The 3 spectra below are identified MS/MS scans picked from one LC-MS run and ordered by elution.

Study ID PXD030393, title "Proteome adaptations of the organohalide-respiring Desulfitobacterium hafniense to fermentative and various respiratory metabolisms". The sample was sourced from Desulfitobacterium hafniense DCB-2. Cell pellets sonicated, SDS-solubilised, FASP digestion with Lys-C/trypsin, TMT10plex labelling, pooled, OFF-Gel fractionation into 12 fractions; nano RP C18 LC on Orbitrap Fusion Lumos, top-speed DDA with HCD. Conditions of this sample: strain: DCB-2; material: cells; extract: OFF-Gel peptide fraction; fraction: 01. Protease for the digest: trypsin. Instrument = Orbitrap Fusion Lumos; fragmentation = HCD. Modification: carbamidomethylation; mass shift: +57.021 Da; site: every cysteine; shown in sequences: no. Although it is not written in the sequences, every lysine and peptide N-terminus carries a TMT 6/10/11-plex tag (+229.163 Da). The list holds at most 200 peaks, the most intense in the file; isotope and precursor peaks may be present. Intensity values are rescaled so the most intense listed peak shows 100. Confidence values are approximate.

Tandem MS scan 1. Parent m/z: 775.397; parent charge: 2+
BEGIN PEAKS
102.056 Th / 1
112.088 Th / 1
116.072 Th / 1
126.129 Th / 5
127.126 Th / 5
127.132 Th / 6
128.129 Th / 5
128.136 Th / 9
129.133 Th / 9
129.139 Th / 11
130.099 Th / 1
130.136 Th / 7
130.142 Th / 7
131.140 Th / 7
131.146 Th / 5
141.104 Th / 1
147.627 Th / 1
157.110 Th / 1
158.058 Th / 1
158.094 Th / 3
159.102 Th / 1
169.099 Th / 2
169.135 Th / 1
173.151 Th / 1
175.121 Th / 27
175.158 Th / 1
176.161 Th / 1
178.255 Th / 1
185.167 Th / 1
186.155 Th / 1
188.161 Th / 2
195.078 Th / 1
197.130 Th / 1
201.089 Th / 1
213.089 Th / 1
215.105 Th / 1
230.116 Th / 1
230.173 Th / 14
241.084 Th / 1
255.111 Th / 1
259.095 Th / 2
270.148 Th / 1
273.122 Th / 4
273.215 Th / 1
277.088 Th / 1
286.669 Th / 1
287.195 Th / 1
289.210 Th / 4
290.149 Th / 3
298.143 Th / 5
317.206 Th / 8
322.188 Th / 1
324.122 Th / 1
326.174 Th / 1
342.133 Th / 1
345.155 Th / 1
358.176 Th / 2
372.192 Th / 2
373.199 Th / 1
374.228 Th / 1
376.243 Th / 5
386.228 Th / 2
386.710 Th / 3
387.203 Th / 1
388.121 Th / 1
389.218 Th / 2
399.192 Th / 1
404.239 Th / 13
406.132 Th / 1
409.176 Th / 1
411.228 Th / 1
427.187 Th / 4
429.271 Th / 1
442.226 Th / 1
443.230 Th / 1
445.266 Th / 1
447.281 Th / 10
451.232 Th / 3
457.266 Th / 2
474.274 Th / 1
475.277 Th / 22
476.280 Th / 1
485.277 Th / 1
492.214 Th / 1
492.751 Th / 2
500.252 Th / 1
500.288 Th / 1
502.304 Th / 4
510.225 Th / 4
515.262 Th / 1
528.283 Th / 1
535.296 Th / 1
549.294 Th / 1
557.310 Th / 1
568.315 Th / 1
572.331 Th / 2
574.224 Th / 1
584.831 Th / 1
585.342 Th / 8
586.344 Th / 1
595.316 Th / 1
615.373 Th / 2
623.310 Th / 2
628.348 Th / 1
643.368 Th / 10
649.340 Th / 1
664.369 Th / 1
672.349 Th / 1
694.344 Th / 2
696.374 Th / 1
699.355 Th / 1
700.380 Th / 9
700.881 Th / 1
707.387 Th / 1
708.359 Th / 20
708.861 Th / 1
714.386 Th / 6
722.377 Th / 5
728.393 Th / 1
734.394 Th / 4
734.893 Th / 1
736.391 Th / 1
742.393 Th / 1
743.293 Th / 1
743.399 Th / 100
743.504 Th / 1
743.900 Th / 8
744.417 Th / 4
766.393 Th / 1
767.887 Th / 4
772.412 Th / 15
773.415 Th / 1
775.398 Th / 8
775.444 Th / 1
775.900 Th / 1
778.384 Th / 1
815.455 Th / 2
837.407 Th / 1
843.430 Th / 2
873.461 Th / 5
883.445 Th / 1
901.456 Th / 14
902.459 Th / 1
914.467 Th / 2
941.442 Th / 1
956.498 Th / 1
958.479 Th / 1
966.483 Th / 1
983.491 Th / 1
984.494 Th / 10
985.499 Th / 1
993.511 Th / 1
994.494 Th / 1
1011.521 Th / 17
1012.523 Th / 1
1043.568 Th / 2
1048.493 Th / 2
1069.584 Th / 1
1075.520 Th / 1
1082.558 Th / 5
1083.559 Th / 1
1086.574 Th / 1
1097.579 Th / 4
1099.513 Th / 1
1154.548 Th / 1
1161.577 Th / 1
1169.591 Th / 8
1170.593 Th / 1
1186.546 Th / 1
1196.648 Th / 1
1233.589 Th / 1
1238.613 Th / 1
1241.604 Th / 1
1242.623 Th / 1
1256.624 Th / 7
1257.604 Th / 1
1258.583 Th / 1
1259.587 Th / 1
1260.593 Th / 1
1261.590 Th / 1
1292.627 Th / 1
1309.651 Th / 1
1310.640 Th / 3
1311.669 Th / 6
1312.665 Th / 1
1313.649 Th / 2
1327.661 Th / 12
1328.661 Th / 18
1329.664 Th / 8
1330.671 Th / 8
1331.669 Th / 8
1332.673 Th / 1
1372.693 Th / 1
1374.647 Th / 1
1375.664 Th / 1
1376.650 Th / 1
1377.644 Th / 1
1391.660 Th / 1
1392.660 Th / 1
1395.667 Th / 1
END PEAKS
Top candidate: SSAPAEEM[Oxidation]LVDR
Confidence: firm, 99%
Close rivals: none close
Monoisotopic mass: 1548.7657 Da | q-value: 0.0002
Peak labels:
| m/z | ion |
|---|---|
| 743.399 | parent-CH4SO++ |
| 175.121 | y1 |
| 475.277 | b3 |
| 1011.521 | y9-CH4SO |
| 772.412 | b6 |
| 230.173 | tag ion |
| 901.456 | b7 |
| 404.239 | b2 |
| 129.139 | reporter |
| 643.368 | b5 |
| 984.494 | b8-CH4SO |
| 447.281 | a3 |
| 129.133 | reporter |
| 128.136 | reporter |
| 743.900 | parent-CH4SO++ 13C |
| 585.342 | y5-CH4SO |
| 775.398 | parent++ |
| 317.206 | b1 |
| 1169.591 | y11-CH4SO |
| 130.136 | reporter |
| 131.140 | reporter |
| 130.142 | reporter |
| 714.386 | y6-CH4SO |
| 127.132 | reporter |
| 1311.669 | b11-CH4SO |
| 128.129 | reporter |
| 376.243 | a2 |
| 131.146 | reporter |
| 127.126 | reporter |
| 1082.558 | y10-CH4SO |
| 126.129 | reporter |
| 873.461 | a7 |
| 298.143 | int PAE |
| 273.122 | y2-NH3 |
| 427.187 | int PAEE |
| 289.210 | a1 |
| 502.304 | y4 |
| 1097.579 | b9-CH4SO |
| 744.417 | a6 |
| 158.094 | y1-NH3 |
| 290.149 | y2 |
| 914.467 | y8-CH4SO |
| 615.373 | a5 |
| 372.192 | y3-NH3 |
| 386.228 | b2-H2O |
| 389.218 | y3 |
| 457.266 | b3-H2O |
| 1048.493 | b8 |
| 843.430 | y7-CH4SO |
| 572.331 | b4 |
| 1012.523 | y9-CH4SO 13C |
| 102.056 | imm. E |
| 766.393 | parent-H2O++ |
| 1075.520 | y9 |
| 1196.648 | b10-CH4SO |
| 485.277 | y4-NH3 |
| 1170.593 | y11-CH4SO 13C |
| 1312.665 | b11-CH4SO 13C |
| 112.088 | imm. R-NH3 |
| 388.121 | int EEM[Oxidation]-H2O |
| 157.110 | y1-H2O |
| 902.459 | b7 13C |
| 883.445 | b7-H2O |
| 1083.559 | y10-CH4SO 13C |
| 773.415 | b6 13C |
| 649.340 | y5 |
| 985.499 | b8-CH4SO 13C |
| 775.900 | parent++ 13C |
| 778.384 | y6 |
| 574.224 | int PAEEM[Oxidation] |
| 406.132 | int EEM[Oxidation] |
| 1233.589 | y11 |
| 476.280 | b3 13C |
| 1161.577 | b9 |
| 1375.664 | b11 |
| 586.344 | y5-CH4SO 13C |

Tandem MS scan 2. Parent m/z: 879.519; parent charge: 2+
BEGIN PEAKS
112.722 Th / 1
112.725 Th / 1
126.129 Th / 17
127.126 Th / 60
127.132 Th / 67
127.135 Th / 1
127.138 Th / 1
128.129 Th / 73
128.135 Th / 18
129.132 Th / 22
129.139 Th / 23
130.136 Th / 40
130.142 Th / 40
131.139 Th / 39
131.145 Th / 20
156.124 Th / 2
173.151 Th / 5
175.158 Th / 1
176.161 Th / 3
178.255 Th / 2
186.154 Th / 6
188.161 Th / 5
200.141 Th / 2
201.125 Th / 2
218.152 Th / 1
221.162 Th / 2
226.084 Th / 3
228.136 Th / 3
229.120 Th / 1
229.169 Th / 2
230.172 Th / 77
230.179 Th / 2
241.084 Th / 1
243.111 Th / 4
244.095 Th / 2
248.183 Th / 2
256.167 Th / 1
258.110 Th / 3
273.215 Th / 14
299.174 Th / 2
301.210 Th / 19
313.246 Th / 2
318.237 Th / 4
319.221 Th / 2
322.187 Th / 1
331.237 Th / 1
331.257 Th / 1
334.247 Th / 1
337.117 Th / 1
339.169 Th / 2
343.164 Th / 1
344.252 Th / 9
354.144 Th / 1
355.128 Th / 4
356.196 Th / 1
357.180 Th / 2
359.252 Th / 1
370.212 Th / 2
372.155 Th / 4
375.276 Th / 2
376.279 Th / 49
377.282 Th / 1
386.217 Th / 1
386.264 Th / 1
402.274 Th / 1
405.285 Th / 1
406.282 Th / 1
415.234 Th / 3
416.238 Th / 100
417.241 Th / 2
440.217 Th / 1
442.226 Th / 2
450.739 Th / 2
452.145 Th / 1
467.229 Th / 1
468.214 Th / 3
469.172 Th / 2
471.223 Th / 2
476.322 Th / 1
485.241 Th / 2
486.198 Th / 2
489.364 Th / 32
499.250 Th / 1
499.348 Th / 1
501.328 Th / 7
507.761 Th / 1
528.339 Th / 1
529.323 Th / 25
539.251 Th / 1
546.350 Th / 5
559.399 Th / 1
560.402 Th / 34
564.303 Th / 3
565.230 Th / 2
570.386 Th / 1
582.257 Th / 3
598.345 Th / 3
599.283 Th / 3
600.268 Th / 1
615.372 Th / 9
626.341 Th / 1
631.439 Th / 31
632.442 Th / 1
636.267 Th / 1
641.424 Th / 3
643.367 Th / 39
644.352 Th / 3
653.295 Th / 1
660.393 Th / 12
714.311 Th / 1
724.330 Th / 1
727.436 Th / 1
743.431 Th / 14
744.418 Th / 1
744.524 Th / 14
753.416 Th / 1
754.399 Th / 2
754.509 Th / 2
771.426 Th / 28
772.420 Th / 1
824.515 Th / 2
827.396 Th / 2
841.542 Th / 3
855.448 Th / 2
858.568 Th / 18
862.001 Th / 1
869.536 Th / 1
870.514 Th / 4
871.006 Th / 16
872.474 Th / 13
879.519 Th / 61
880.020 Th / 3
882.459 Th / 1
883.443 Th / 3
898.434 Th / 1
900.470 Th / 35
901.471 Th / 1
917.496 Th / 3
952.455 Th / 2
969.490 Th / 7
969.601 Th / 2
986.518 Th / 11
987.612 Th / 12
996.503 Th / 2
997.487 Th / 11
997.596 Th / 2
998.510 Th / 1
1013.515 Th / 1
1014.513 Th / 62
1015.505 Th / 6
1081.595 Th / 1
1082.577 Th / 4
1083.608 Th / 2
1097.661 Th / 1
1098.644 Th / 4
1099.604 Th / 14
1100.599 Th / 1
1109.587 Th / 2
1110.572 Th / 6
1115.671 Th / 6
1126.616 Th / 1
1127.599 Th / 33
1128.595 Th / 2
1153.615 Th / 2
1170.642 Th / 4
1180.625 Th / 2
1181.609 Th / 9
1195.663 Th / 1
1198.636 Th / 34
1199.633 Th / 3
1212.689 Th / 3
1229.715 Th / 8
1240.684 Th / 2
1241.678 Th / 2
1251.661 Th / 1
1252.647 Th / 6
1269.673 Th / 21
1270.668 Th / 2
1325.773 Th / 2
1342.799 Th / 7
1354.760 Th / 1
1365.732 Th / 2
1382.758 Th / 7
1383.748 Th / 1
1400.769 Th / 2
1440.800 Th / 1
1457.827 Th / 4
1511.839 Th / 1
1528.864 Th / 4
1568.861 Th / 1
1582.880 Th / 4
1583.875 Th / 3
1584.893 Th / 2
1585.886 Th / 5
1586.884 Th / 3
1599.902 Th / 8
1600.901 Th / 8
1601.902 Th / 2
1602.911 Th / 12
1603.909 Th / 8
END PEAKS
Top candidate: ADLNQENLAALK
Confidence: firm, 99%
Close rivals: none close
Monoisotopic mass: 1757.0089 Da | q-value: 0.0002
Peak labels:
| m/z | ion |
|---|---|
| 416.238 | b2 |
| 230.172 | tag ion |
| 128.129 | reporter |
| 127.132 | reporter |
| 1014.513 | b7 |
| 879.519 | parent++ |
| 127.126 | reporter |
| 376.279 | y1 |
| 130.136 | reporter |
| 130.142 | reporter |
| 643.367 | b4 |
| 131.139 | reporter |
| 900.470 | b6 |
| 560.402 | y3 |
| 1198.636 | b9 |
| 1127.599 | b8 |
| 489.364 | y2 |
| 631.439 | y4 |
| 771.426 | b5 |
| 529.323 | b3 |
| 129.139 | reporter |
| 129.132 | reporter |
| 1269.673 | b10 |
| 131.145 | reporter |
| 301.210 | b1 |
| 858.568 | y6 |
| 128.135 | reporter |
| 126.129 | reporter |
| 871.006 | parent-NH3++ |
| 273.215 | a1 |
| 1099.604 | a8 |
| 743.431 | a5 |
| 744.524 | y5 |
| 872.474 | a6 |
| 987.612 | y7 |
| 986.518 | a7 |
| 997.487 | b7-NH3 |
| 615.372 | a4 |
| 1181.609 | b9-NH3 |
| 1229.715 | y9 |
| 501.328 | a3 |
| 1382.758 | b11 |
| 1342.799 | y10 |
| 1115.671 | y8 |
| 1110.572 | b8-NH3 |
| 1252.647 | b10-NH3 |
| 372.155 | int NQE |
| 870.514 | parent-H2O++ |
| 1457.827 | y11 |
| 1098.644 | y8-NH3 |
| 1170.642 | a9 |
| 243.111 | int NQ |
| 883.443 | b6-NH3 |
| 841.542 | y6-NH3 |
| 228.136 | int LN |
| 226.084 | int EN-H2O |
| 880.020 | parent++ 13C |
| 1212.689 | y9-NH3 |
| 258.110 | int QE |
| 1199.633 | b9 13C |
| 299.174 | int NLA |
| 996.503 | b7-H2O |
| 1241.678 | a10 |
| 1180.625 | b9-H2O |
| 1128.595 | b8 13C |
| 969.601 | y7-H2O |
| 339.169 | int ENL-H2O |
| 201.125 | int DL-CO |
| 1109.587 | b8-H2O |
| 486.198 | int NQEN |
| 1270.668 | b10 13C |
| 244.095 | int EN |
| 1365.732 | b11-NH3 |
| 357.180 | int ENL |
| 471.223 | int DLNQ |
| 754.399 | b5-NH3 |
| 200.141 | int LN-CO |
| 1325.773 | y10-NH3 |
| 370.212 | int NLAA |
| 417.241 | b2 13C |
| 485.241 | int LNQE |
| 901.471 | b6 13C |
| 127.135 | reporter |
| 882.459 | b6-H2O |
| 359.252 | y1-NH3 |
| 1097.661 | y8-H2O |
| 1354.760 | a11 |
| 626.341 | b4-NH3 |
| 1251.661 | b10-H2O |
| 127.138 | reporter |
| 354.144 | int NQE-H2O |
| 229.120 | int DL |
| 343.164 | int DLN |
| 1100.599 | a8 13C |
| 1440.800 | y11-NH3 |
| 256.167 | int LAA |
| 377.282 | y1 13C |
| 753.416 | b5-H2O |
| 356.196 | int LNQ |
| 632.442 | y4 13C |

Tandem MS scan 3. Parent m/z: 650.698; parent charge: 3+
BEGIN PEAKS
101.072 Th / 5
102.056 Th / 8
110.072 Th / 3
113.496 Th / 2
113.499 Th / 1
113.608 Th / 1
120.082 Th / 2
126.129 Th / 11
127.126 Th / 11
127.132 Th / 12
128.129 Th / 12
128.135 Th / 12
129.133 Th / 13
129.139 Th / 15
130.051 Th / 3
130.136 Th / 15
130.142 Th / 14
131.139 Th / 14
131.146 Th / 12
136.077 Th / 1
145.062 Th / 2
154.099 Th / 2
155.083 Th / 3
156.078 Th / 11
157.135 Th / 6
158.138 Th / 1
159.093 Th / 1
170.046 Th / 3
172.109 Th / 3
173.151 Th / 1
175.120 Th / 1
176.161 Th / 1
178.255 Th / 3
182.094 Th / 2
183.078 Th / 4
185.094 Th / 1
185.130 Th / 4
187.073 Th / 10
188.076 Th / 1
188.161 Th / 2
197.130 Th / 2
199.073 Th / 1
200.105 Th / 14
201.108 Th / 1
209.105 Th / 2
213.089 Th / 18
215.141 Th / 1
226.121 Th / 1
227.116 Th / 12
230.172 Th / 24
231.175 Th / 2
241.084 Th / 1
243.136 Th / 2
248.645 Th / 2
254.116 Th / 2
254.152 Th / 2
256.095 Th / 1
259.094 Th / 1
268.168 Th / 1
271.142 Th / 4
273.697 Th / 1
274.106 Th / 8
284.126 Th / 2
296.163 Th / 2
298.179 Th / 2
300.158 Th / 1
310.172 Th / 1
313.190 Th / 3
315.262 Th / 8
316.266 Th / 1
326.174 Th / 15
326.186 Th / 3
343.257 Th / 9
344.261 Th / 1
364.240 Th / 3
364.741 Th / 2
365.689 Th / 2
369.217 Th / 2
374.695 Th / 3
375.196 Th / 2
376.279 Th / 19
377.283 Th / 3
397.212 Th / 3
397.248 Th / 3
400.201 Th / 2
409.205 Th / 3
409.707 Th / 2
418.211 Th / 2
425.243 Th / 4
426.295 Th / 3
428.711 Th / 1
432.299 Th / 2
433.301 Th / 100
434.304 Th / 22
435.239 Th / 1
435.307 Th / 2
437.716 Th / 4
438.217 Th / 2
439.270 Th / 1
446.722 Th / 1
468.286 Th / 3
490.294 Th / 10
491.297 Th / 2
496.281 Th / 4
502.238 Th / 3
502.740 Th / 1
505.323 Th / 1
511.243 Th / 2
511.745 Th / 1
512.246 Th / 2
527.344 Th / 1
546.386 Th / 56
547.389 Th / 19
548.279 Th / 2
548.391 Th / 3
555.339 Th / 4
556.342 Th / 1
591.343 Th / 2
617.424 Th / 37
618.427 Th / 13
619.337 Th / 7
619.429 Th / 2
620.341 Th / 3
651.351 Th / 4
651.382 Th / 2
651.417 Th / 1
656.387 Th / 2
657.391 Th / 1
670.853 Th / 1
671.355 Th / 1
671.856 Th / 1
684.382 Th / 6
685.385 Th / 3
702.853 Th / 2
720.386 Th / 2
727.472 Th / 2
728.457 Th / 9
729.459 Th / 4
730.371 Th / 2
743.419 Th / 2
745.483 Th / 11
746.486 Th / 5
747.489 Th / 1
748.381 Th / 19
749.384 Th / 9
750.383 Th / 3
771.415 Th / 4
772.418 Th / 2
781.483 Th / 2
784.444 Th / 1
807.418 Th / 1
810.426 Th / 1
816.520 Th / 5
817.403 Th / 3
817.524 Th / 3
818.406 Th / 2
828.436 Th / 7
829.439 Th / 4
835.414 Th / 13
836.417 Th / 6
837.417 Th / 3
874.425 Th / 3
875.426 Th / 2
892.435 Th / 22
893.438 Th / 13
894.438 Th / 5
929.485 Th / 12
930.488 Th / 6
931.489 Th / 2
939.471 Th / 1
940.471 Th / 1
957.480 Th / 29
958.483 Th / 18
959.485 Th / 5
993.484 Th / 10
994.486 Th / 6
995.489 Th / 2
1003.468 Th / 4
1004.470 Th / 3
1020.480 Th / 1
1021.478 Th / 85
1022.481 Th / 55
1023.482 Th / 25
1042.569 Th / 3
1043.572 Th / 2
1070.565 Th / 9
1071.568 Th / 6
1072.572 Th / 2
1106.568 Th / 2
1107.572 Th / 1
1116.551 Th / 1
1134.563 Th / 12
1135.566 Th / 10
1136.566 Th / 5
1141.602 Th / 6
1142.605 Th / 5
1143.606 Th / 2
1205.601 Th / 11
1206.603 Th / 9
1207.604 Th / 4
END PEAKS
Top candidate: IM[Oxidation]EESGELAQAIGK
Confidence: firm, 99%
Close rivals: none close
Monoisotopic mass: 1949.0545 Da | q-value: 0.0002
Peak labels:
| m/z | ion |
|---|---|
| 433.301 | y2 |
| 1021.478 | b7 |
| 546.386 | y3 |
| 1022.481 | b7 13C |
| 617.424 | y4 |
| 957.480 | b7-CH4SO |
| 1023.482 | b7 13C2 |
| 230.172 | tag ion |
| 434.304 | y2 13C |
| 892.435 | b6 |
| 376.279 | y1 |
| 748.381 | b4 |
| 547.389 | y3 13C |
| 958.483 | b7-CH4SO 13C |
| 129.139 | reporter |
| 130.136 | reporter |
| 130.142 | reporter |
| 131.139 | reporter |
| 200.105 | int AQ |
| 618.427 | y4 13C |
| 129.133 | reporter |
| 835.414 | b5 |
| 893.438 | b6 13C |
| 128.129 | reporter |
| 1134.563 | b8 |
| 128.135 | reporter |
| 127.132 | reporter |
| 131.146 | reporter |
| 127.126 | reporter |
| 745.483 | y5 |
| 1205.601 | b9 |
| 126.129 | reporter |
| 993.484 | a7 |
| 490.294 | b2 |
| 187.073 | int GE |
| 1135.566 | b8 13C |
| 1070.565 | b8-CH4SO |
| 728.457 | y5-NH3 |
| 343.257 | b1 |
| 1206.603 | b9 13C |
| 749.384 | b4 13C |
| 102.056 | imm. E |
| 315.262 | a1 |
| 274.106 | int ESG |
| 619.337 | b3 |
| 828.436 | b6-CH4SO |
| 836.417 | b5 13C |
| 994.486 | a7 13C |
| 684.382 | b4-CH4SO |
| 1141.602 | b9-CH4SO |
| 157.135 | int LA-CO |
| 1071.568 | b8-CH4SO 13C |
| 1142.605 | b9-CH4SO 13C |
| 959.485 | b7-CH4SO 13C2 |
| 101.072 | imm. Q |
| 1136.566 | b8 13C2 |
| 894.438 | b6 13C2 |
| 746.486 | y5 13C |
| 816.520 | y6 |
| 185.130 | int LA |
| 729.459 | y5-NH3 13C |
| 1003.468 | b7-H2O |
| 271.142 | int AQA |
| 555.339 | b3-CH4SO |
| 771.415 | b5-CH4SO |
| 829.439 | b6-CH4SO 13C |
| 1207.604 | b9 13C2 |
| 874.425 | b6-H2O |
| 685.385 | b4-CH4SO 13C |
| 377.283 | y1 13C |
| 172.109 | int AQ-CO |
| 313.190 | int LAQ |
| 426.295 | b2-CH4SO |
| 837.417 | b5 13C2 |
| 750.383 | b4 13C2 |
| 817.403 | b5-H2O |
| 548.391 | y3 13C2 |
| 817.524 | y6 13C |
| 1004.470 | b7-H2O 13C |
| 620.341 | b3 13C |
| 145.062 | int SG |
| 1072.572 | b8-CH4SO 13C2 |
| 772.418 | b5-CH4SO 13C |
| 619.429 | y4 13C2 |
| 435.307 | y2 13C2 |
| 243.136 | int EL |
| 720.386 | a4 |
| 1143.606 | b9-CH4SO 13C2 |
| 491.297 | b2 13C |
| 995.489 | a7 13C2 |
| 231.175 | tag ion 13C |
| 591.343 | a3 |
| 875.426 | b6-H2O 13C |
| 1106.568 | a8 |
| 818.406 | b5-H2O 13C |
| 730.371 | b4-H2O |
| 807.418 | a5 |
| 259.094 | int EE |
| 215.141 | int EL-CO |
| 316.266 | a1 13C |
| 556.342 | b3-CH4SO 13C |
| 256.095 | int ESG-H2O |
| 1107.572 | a8 13C |
| 344.261 | b1 13C |
| 747.489 | y5 13C2 |
| 201.108 | int AQ 13C |
| 300.158 | int GEL |
| 273.697 | y3++ |
| 158.138 | int LA-CO 13C |
| 188.076 | int GE 13C |
| 241.084 | int EE-H2O |
| 1116.551 | b8-H2O |